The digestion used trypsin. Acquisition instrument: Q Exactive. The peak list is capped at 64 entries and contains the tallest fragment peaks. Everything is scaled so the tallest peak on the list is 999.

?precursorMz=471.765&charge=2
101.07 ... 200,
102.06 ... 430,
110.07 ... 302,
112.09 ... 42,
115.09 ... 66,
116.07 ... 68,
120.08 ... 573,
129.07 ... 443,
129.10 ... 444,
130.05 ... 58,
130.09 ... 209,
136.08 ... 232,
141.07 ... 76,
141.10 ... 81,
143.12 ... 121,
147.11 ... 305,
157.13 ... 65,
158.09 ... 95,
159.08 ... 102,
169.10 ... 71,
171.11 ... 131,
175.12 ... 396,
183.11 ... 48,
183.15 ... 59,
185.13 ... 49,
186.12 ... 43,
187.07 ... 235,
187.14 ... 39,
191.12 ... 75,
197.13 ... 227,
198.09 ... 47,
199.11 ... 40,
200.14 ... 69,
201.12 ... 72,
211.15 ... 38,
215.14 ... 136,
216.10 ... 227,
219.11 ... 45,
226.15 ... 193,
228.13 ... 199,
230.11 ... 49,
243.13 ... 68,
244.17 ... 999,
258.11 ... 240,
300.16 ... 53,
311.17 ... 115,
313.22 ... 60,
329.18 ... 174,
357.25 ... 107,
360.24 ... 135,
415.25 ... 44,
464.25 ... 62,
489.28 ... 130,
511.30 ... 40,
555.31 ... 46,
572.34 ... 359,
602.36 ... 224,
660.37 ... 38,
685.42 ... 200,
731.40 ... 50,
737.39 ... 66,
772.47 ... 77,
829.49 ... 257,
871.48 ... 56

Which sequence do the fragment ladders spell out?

The precursor at m/z 471.765, charge 2+, has a neutral mass of 941.515 Da.

y ions in order from the C-terminus, measured from water plus a proton (19.018):
y1 147.11: +128.09 = K
y2 244.17: +97.06 = P
y3 357.25: +113.08 = L/I
y5 572.34: +215.09 = a gap that fits N + T, or Q + S (order open)
y6 685.42: +113.08 = L/I
y? 871.48: +186.06 = a gap that fits W, or A + D, or E + G (order open)
Gap between the last y ion and the whole peptide (MH+): 71.04 = A

Stepping through the b ions from the N-terminus, beginning from a proton (1.007):
b? 129.07: +128.06 = a gap that fits Q, or A + G (order open)
b? 258.11: +129.04 = E

Joining the ladders at b 129.07 and y 871.48: 57.02 = G

Together the steps give AGEL(215.09 Da)LPK, with each open stretch written as its mass. Each L may be isoleucine.

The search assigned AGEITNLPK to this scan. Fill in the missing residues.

Gap 215.09 -> TN (215.091)
Its calculated mass is 941.518 Da, and the precursor gives 941.515.

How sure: almost certain, 99%
Assignments:
101.07: a(2)
102.06: E immonium
129.07: b(2)
129.10: y(1)-H2O
130.09: y(1)-NH3
147.11: y(1)
226.15: y(2)-H2O
230.11: a(3)
244.17: y(2)
258.11: b(3)
300.16: int GEI
311.17: int ITN-H2O
329.18: int ITN
357.25: y(3)
555.31: y(5)-NH3
572.34: y(5)
685.42: y(6)
871.48: y(8)